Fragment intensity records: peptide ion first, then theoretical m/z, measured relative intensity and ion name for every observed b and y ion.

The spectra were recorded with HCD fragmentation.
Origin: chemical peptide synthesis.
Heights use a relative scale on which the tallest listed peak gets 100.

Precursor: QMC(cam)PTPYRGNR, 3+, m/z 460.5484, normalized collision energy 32
175.119/6 (y1), 260.106/4 (b2), 333.178/1 (y5++), 346.183/3 (y3), 381.704/24 (y6++)
420.137/1 (b3), 432.228/11 (y7++), 480.754/100 (y8++), 560.769/58 (y9++), 603.263/1 (b10++)
626.290/12 (y10++), 762.401/2 (y6)

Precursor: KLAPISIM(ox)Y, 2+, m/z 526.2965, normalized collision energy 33
182.081/59 (y1), 242.186/8 (b2), 305.700/4 (b6++), 313.223/43 (b3), 329.117/91 (y2)
362.242/1 (b7++), 410.276/4 (b4), 435.760/4 (b8++), 442.201/8 (y3), 523.360/31 (b5)
529.233/4 (y4), 610.392/76 (b6), 723.476/100 (b7), 739.370/17 (y6), 810.407/3 (y7)
870.512/19 (b8)

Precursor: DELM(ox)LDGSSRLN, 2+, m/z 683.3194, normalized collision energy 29
133.061/5 (y1), 245.077/72 (b2), 246.145/5 (y2), 358.161/54 (b3), 402.246/6 (y3)
489.278/12 (y4), 505.196/45 (b4), 561.285/15 (y10++), 576.310/15 (y5), 633.331/94 (y6)
748.358/100 (y7), 861.442/93 (y8), 1008.478/38 (y9)

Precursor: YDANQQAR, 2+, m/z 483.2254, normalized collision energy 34
175.119/21 (y1), 246.156/19 (y2), 279.098/55 (b2), 350.135/3 (b3), 374.215/22 (y3)
502.273/27 (y4), 616.316/41 (y5), 687.353/100 (y6), 802.380/79 (y7)

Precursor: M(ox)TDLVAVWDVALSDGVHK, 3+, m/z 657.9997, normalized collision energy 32
147.113/12 (y1), 249.090/24 (b2), 284.172/42 (y2), 321.664/3 (y6++), 364.117/21 (b3)
378.206/6 (y7++), 383.240/1 (y3), 413.725/7 (y8++), 440.262/27 (y4), 463.259/6 (y9++)
477.201/19 (b4), 520.772/2 (y10++), 555.289/18 (y5), 576.270/22 (b5), 613.812/16 (y11++)
642.321/82 (y6), 647.307/48 (b6), 663.346/6 (y12++), 698.865/11 (y13++), 746.375/47 (b7)
748.399/6 (y14++), 755.405/73 (y7), 804.941/3 (y15++), 826.442/100 (y8), 862.454/5 (y16++)
925.510/33 (y9), 932.455/4 (b8), 1040.537/46 (y10), 1047.482/18 (b9), 1146.550/1 (b10)
1217.587/2 (b11), 1226.616/28 (y11), 1325.685/4 (y12), 1396.722/5 (y13)